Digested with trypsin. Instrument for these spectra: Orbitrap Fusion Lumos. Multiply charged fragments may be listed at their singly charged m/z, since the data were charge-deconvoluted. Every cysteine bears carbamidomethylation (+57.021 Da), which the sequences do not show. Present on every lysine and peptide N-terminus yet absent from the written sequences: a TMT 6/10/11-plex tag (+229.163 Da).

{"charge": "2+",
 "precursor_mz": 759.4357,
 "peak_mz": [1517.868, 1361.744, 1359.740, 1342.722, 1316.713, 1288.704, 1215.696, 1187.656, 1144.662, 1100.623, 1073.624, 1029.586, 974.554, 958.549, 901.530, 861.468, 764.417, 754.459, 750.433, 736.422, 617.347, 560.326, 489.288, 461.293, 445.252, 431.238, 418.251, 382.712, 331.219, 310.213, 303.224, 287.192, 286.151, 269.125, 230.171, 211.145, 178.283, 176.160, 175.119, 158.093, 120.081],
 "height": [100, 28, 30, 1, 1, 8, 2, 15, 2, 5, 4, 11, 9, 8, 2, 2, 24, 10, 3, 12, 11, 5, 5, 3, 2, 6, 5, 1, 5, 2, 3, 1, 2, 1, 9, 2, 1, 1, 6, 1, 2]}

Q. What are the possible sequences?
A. TSAAGFPLVAAQR
Confidence: confident

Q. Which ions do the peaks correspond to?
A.
120.08  F immonium
158.09  y1-NH3
175.12  y1
211.15  int. PL
230.17  tag ion
286.15  y2-NH3
303.22  a1
310.21  int. PLV
331.22  b1
418.25  b2
445.25  y4
461.29  a3
489.29  b3
560.33  b4
617.35  b5
736.42  a6
750.43  parent-H2O²⁺
754.46  y7
764.42  b6
861.47  b7
901.53  y8
958.55  y9
974.55  b8
1029.59  y10
1073.62  b9
1100.62  y11
1144.66  b10
1187.66  y12
1215.70  b11
1517.87  parent

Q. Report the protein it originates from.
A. Zinc finger CCCH-type antiviral protein 1 (Zc3hav1, Q3UPF5), residues 349 to 361.

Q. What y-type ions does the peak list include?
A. y1, y4, y7, y8, y9, y10, y11 and y12.

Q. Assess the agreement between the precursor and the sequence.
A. Compared with the calculated m/z (759.4355), the error amounts to +0.3 ppm.

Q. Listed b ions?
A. b1, b2, b3, b4, b5, b6, b7, b8, b9, b10 and b11.